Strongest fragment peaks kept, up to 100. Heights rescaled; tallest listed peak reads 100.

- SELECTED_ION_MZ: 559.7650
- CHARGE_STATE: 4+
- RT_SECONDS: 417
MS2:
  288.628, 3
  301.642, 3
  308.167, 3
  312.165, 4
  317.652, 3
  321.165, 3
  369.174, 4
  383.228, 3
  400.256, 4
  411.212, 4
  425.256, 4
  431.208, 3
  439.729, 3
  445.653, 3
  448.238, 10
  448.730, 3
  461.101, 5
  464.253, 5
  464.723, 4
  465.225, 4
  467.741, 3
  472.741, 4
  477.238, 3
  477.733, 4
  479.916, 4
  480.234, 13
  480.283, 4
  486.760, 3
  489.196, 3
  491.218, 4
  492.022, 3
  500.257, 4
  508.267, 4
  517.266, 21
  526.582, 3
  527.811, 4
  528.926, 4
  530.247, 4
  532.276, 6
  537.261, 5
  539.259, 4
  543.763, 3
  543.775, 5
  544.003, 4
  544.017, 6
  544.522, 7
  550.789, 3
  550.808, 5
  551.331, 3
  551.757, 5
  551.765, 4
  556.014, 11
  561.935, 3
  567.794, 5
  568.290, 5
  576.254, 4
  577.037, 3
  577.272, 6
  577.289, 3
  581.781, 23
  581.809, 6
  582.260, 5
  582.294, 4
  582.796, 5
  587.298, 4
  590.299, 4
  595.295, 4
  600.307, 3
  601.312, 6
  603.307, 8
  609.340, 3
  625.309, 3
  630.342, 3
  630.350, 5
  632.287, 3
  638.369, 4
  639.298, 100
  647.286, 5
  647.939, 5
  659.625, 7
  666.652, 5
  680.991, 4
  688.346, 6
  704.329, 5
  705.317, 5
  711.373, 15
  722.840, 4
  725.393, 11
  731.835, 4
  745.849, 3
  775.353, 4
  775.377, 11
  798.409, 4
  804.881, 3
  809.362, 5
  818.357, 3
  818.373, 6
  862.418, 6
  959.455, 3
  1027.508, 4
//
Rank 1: ARERFSQSAEDPSSSHM(ox)GIK (highly likely, 90%)
Calculated monoisotopic mass: 2235.0338 Da
Intensity explained: 42%
Bond coverage: 9 of 19
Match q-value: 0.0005
Species: Mus musculus
Precursor neutral mass: 2235.031 Da
Order not shown by the fragments: A1-A9, M17-G18, I19-K20
Ions assigned: 464.25 is y4; 601.31 is y5; 688.35 is y6; 775.38 is y7; 862.42 is y8; 959.46 is y9; 480.23 is y9²⁺; 517.27 is b9²⁺; 581.78 is b10²⁺; 639.30 is b11²⁺; 818.37 is b15²⁺; 659.63 is b18³⁺; 400.26 is y4-CH4SO; 798.41 is y8-CH4SO; 448.24 is y9-CH4SO²⁺; 472.74 is b8-H2O²⁺; 508.27 is b9-H2O²⁺; 722.84 is b13-NH3²⁺; 809.36 is b15-H2O²⁺; 543.76 is parent-CH4SO⁴⁺; 544.02 is parent-CH4SO⁴⁺ iso1

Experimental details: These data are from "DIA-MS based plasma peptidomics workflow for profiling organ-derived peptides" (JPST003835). Source species: Mus musculus. Sample details: material: muscle; extract: endogenous peptide extract. No protease was added before measurement. Instrument for these spectra: timsTOF HT.